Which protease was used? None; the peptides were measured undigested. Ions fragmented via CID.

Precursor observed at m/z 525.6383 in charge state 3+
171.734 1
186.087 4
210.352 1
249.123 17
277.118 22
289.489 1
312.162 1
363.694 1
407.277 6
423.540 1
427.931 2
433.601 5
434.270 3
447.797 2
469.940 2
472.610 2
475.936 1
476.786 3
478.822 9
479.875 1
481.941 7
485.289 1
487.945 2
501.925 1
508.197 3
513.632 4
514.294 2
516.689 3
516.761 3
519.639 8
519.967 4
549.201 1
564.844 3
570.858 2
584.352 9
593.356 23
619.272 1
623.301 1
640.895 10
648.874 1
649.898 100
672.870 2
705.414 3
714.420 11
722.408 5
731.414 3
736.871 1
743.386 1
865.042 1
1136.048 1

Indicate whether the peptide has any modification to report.
No, none.

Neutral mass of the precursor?
The expression (m/z − 1.00728) × 3 evaluates to 1573.893 Da.

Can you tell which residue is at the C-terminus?
Leucine or isoleucine [L/I].

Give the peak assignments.
478.822 = y8^2 | 564.844 = y10^2 +GD | 593.356 = y11^2 +G | 649.898 = y12^2 +L | 433.601 = y12^3 | 714.420 = y13^2 +E | 277.118 = b2 +FE | 619.272 = b6 | 672.870 = b12^2 | 722.408 = b13^2 +V | 584.352 = y11-H2O^2 | 640.895 = y12-H2O^2 | 705.414 = y13-H2O^2 | 249.123 = a2 | 519.639 = precursor-H2O^3 | 519.967 = precursor-NH3^3 | 186.087 = GQ internal

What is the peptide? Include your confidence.
FELGGDKKRKGQVI (99%)